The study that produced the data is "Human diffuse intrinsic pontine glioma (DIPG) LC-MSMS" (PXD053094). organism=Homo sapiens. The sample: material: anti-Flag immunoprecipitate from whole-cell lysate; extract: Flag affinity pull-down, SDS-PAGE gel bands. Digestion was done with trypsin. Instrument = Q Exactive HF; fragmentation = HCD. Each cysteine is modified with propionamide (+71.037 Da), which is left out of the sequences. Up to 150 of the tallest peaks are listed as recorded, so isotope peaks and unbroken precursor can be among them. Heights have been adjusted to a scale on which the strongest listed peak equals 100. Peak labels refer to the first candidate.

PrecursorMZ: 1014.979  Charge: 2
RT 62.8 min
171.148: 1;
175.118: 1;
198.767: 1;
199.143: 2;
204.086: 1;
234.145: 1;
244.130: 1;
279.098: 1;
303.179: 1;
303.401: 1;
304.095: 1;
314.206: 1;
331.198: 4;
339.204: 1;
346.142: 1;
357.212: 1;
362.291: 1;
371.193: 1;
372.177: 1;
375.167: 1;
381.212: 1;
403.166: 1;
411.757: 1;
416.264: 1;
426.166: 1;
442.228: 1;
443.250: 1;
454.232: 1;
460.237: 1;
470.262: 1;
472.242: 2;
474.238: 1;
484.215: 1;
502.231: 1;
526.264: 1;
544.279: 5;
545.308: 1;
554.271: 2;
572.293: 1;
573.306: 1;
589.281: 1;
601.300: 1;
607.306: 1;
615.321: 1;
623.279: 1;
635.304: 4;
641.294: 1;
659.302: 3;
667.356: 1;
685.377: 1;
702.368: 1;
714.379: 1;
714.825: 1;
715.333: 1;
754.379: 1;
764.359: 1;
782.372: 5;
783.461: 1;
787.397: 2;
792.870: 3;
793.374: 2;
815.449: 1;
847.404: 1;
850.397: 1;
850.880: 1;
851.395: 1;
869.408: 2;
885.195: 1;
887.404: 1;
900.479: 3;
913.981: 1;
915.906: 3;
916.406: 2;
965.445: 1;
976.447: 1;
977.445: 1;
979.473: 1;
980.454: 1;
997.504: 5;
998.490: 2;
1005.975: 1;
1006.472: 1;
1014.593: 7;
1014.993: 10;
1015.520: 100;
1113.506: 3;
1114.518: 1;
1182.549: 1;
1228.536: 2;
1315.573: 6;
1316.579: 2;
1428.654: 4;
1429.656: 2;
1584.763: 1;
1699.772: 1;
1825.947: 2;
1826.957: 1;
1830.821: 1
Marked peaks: y1+ 175.118, y2+ 303.179, y3+ 416.264, y4+ 545.308, y6+ 847.404, y7+ 976.447, y8+ 1113.506, y9+ 1228.536, y10+ 1315.573, y11+ 1428.654, y11++ 714.825, y12++ 764.359, y13+ 1584.763, y13++ 792.870, y14+ 1699.772, y14++ 850.397, y15+ 1830.821, y15++ 915.906, y16++ 965.445, b2+ 199.143, b5+ 502.231, b6+ 601.300, b7+ 714.379, b11+ 1182.549, b5-H2O+ 484.215, a2+ 171.148, a5+ 474.238, a6+ 573.306, precursor-H2O++ 1005.975, internal MDG 304.095, internal VMD 346.142, internal GVIS 357.212, internal QEL 371.193, internal VMDG 403.166, y11++ isotope 715.333, y13++ isotope 793.374, y15++ isotope 916.406, y7+ isotope 977.445, precursor-H2O++ isotope 1006.472, y8+ isotope 1114.518, y10+ isotope 1316.579, y11+ isotope 1429.656
Putative IDs:
1) VVMDGVISDHECQELQR | secure
PTMs: only the fixed ones; Chemical formula: C83H137N25O30S2; Calculated monoisotopic mass: 2027.9405 Da; Bond coverage: 15 of 16; From protein: Prolyl 3-hydroxylase 1 (P3H1, Q32P28); Protein's organism: Homo sapiens; Precursor neutral mass: 2027.943 Da; Residues whose order the peaks leave open: C12-Q13